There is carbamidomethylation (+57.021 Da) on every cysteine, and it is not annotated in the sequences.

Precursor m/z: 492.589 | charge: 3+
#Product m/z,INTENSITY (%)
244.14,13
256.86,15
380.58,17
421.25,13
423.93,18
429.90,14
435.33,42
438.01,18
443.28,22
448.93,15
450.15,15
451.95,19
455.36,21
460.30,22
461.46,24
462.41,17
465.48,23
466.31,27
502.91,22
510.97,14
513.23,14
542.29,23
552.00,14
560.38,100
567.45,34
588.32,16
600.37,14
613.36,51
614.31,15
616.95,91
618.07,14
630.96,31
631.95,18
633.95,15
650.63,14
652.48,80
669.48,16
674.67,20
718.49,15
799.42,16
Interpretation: GDALDKCQAELKK
Probability: 99%
Molecular formula: C61H106N18O22S | Calculated mass: 1474.7450 Da | Bond coverage: 7 of 12 | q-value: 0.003 | Residues whose order the peaks leave open: G1-D2, A9-K13
Matched peaks: 244.14: b3; 380.58: b7++; 435.33: y11+++; 502.91: y8++; 560.38: y9++; 588.32: y5; 600.37: b6; 616.95: y10++; 652.48: y11++

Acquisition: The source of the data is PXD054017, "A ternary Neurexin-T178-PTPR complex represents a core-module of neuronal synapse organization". Species in the dataset: Mus musculus and Rattus norvegicus. Sample conditions: material: brain membrane fraction; treatment: affinity purification with anti-TAFA1; method: Orbitrap Elite, CID top10. Digestion was done with trypsin. Peptide fragmentation: CID. Low-resolution MS/MS; allow 0.5 m/z on fragment masses.